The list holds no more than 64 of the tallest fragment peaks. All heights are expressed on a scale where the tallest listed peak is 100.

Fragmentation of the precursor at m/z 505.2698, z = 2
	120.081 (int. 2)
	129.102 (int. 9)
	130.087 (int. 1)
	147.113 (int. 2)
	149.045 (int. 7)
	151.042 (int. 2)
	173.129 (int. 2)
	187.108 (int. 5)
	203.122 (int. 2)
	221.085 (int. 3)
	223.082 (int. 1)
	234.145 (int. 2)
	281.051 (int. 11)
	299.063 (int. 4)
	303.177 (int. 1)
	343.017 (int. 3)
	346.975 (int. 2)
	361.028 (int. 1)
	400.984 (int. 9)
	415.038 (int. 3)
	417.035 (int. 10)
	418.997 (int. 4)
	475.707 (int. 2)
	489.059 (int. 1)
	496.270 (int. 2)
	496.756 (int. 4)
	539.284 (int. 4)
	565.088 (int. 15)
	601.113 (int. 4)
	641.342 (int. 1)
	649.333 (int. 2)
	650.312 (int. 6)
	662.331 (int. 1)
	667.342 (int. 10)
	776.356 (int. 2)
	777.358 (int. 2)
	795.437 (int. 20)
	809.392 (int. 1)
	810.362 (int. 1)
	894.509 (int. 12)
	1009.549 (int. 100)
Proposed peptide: DVKQGTFSK [confident]
Calculated monoisotopic mass: 1008.5240 Da; Share of listed intensity explained: 29%; Backbone bonds with an ion: 6 of 8; From protein: Guanylate-binding protein 2 (GBP2, P32456); Position in protein: 419-427; Species: Homo sapiens; Residues whose order the peaks leave open: G5-F7
Assigned peaks:
	120.081 (int. 2) [imm F]
	129.102 (int. 9) [y1-H2O]
	130.087 (int. 1) [y1-NH3]
	147.113 (int. 2) [y1]
	149.045 (int. 7) [?]
	151.042 (int. 2) [?]
	173.129 (int. 2) [?]
	187.108 (int. 5) [a2]
	203.122 (int. 2) [?]
	221.085 (int. 3) [?]
	223.082 (int. 1) [?]
	234.145 (int. 2) [y2]
	281.051 (int. 11) [?]
	299.063 (int. 4) [?]
	303.177 (int. 1) [?]
	343.017 (int. 3) [?]
	346.975 (int. 2) [?]
	361.028 (int. 1) [?]
	400.984 (int. 9) [?]
	415.038 (int. 3) [?]
	417.035 (int. 10) [?]
	418.997 (int. 4) [?]
	475.707 (int. 2) [?]
	489.059 (int. 1) [?]
	496.270 (int. 2) [prec-H2O++]
	496.756 (int. 4) [prec-NH3++]
	539.284 (int. 4) [y5]
	565.088 (int. 15) [?]
	601.113 (int. 4) [?]
	641.342 (int. 1) [?]
	649.333 (int. 2) [y6-H2O]
	650.312 (int. 6) [y6-NH3]
	662.331 (int. 1) [?]
	667.342 (int. 10) [y6]
	776.356 (int. 2) [?]
	777.358 (int. 2) [?]
	795.437 (int. 20) [y7]
	809.392 (int. 1) [?]
	810.362 (int. 1) [?]
	894.509 (int. 12) [y8]
	1009.549 (int. 100) [?]

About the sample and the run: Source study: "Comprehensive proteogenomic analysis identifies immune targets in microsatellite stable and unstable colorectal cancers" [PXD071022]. The sample was sourced from Homo sapiens. Conditions of this sample: material: primary tumor tissue (colon); clinical group: colorectal adenocarcinoma; extract: HLA class I peptides (W6/32 immunoprecipitation). Proteolytic digestion was not part of the sample preparation. Instrument for these spectra: Orbitrap Ascend.